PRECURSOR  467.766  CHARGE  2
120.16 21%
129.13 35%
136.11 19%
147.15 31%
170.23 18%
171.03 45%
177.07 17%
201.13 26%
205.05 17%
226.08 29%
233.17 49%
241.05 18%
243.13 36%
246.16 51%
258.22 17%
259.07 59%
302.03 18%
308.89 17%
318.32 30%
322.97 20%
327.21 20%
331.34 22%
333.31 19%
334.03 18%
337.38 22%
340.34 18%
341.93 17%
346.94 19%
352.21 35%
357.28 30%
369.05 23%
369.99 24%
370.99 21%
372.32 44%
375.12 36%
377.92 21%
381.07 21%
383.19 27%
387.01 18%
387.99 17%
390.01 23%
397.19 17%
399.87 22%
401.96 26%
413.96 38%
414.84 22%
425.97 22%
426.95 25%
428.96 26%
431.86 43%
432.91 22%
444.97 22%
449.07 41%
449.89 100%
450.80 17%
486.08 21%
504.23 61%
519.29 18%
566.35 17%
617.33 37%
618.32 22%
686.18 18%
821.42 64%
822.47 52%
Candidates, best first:
1. K(+42.01)FLEDLK (0.95)
Share of listed intensity explained: 14% | Organism: Mus musculus | Precursor neutral mass: 933.517 Da | Stretches of unproven order: K1-F2, D5-L6
Assigned peaks:
120.16 21% [immonium F]
129.13 35% [y1-H2O+]
136.11 19% [unassigned]
147.15 31% [y1+]
170.23 18% [unassigned]
171.03 45% [unassigned]
177.07 17% [unassigned]
201.13 26% [unassigned]
205.05 17% [unassigned]
226.08 29% [unassigned]
233.17 49% [unassigned]
241.05 18% [unassigned]
243.13 36% [unassigned]
246.16 51% [unassigned]
258.22 17% [unassigned]
259.07 59% [unassigned]
302.03 18% [unassigned]
308.89 17% [unassigned]
318.32 30% [b2+]
322.97 20% [unassigned]
327.21 20% [unassigned]
331.34 22% [unassigned]
333.31 19% [unassigned]
334.03 18% [unassigned]
337.38 22% [unassigned]
340.34 18% [unassigned]
341.93 17% [unassigned]
346.94 19% [unassigned]
352.21 35% [unassigned]
357.28 30% [unassigned]
369.05 23% [unassigned]
369.99 24% [unassigned]
370.99 21% [unassigned]
372.32 44% [unassigned]
375.12 36% [y3+]
377.92 21% [unassigned]
381.07 21% [unassigned]
383.19 27% [unassigned]
387.01 18% [unassigned]
387.99 17% [unassigned]
390.01 23% [unassigned]
397.19 17% [unassigned]
399.87 22% [unassigned]
401.96 26% [unassigned]
413.96 38% [unassigned]
414.84 22% [unassigned]
425.97 22% [unassigned]
426.95 25% [unassigned]
428.96 26% [unassigned]
431.86 43% [unassigned]
432.91 22% [unassigned]
444.97 22% [unassigned]
449.07 41% [unassigned]
449.89 100% [unassigned]
450.80 17% [unassigned]
486.08 21% [unassigned]
504.23 61% [y4+]
519.29 18% [unassigned]
566.35 17% [unassigned]
617.33 37% [y5+]
618.32 22% [unassigned]
686.18 18% [unassigned]
821.42 64% [unassigned]
822.47 52% [unassigned]

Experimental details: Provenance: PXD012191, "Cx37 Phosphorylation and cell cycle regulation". The specimen is from Mus musculus. Recorded for this sample: strain: iRin37-WT (rat insulinoma cell line); material: cells, immunoprecipitated Cx37 gel band; genotype: doxycycline-inducible wild type Cx37; time: 24 h doxycycline induction; extract: Cx37 immunoprecipitation, in-gel trypsin digest. Data acquired on Orbitrap Fusion Lumos. The fragment scans are low resolution (about ±0.5 m/z).